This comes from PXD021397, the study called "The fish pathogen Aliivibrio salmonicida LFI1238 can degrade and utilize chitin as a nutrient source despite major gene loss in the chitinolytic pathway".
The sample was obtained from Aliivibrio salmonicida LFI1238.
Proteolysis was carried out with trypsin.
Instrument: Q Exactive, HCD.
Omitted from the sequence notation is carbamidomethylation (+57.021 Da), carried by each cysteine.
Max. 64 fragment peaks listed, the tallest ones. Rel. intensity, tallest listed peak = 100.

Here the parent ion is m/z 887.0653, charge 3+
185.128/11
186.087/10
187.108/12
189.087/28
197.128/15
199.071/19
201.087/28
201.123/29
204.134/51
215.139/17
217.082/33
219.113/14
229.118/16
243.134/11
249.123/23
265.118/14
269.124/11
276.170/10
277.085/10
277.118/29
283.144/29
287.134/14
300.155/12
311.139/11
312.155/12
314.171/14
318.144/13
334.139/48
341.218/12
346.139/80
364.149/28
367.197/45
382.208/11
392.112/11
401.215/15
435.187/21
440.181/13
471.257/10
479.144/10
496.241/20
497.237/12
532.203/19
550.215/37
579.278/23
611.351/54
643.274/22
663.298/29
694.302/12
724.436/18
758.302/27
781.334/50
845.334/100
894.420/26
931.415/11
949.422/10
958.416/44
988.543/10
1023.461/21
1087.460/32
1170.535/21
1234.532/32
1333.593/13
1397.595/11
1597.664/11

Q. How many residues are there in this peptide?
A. Peptide length = 23 residues.

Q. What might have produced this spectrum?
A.
- DTFADIGQTLAEYFEISDM(+15.99)EYGK - confident, 99%

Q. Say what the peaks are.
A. 185.13 internal LA | 186.09 internal GQ | 187.11 y2-NH3 | 189.09 a2 | 197.13 internal TL-H2O | 199.07 b2-H2O | 201.09 internal AE | 201.12 internal IS | 204.13 y2 | 215.14 internal TL | 217.08 b2 | 219.11 internal FA | 229.12 internal DI | 243.13 internal EI | 249.12 internal TF | 269.12 internal GQT-H2O | 277.09 internal M(+15.99)E | 277.12 internal FE | 283.14 internal YF-CO | 287.13 internal GQT | 300.16 internal ADI | 311.14 internal YF | 314.17 internal LAE | 334.14 internal FAD | 346.14 b3-H2O | 364.15 b3 | 367.20 y3 | 392.11 internal DM(+15.99)E | 435.19 b4 | 440.18 internal EYF | 479.14 internal SDM(+15.99)E | 496.24 y4 | 532.20 b5-H2O | 550.22 b5 | 579.28 y5-CH4SO | 643.27 y5 | 663.30 b6 | 694.30 y6-CH4SO | 758.30 y6 | 781.33 y7-CH4SO | 845.33 y7 | 894.42 y8-CH4SO | 931.42 b9-H2O | 949.42 b9 | 958.42 y8 | 1023.46 y9-CH4SO | 1087.46 y9 | 1170.54 y10-CH4SO | 1234.53 y10 | 1333.59 y11-CH4SO | 1397.60 y11 | 1597.66 y13